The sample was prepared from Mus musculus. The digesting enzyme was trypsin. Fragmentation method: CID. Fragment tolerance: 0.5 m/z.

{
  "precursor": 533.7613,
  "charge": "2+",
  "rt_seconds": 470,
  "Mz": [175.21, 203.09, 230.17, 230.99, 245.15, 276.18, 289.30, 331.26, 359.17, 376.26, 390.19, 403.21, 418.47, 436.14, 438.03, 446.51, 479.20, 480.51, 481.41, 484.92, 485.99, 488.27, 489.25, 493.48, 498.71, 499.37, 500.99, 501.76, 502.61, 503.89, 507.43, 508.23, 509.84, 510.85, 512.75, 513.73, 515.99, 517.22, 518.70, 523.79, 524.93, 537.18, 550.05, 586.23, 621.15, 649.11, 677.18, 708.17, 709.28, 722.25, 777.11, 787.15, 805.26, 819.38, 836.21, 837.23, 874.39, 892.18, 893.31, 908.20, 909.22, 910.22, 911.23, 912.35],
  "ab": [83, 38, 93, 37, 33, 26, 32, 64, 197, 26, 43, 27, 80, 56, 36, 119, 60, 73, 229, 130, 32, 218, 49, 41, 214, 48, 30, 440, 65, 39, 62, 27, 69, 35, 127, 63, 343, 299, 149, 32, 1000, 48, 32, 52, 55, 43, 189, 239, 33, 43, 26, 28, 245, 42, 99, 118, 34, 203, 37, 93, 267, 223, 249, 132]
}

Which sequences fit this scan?
(tmt)-ESAC(cam)QSR - 99%

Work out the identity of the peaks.
m/z 175.21: y1
m/z 331.26: a1
m/z 359.17: b1
m/z 390.19: y3
m/z 524.93: precursor-H2O++
m/z 550.05: y4
m/z 621.15: y5
m/z 677.18: b4
m/z 708.17: y6
m/z 709.28: y6 M+1
m/z 805.26: b5
m/z 874.39: b6-H2O
m/z 892.18: b6
m/z 893.31: b6 M+1

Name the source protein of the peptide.
Cyclic AMP-dependent transcription factor ATF-6 alpha (Atf6, F6VAN0), residues 305 to 311; it is shared, with other genes numbering 1.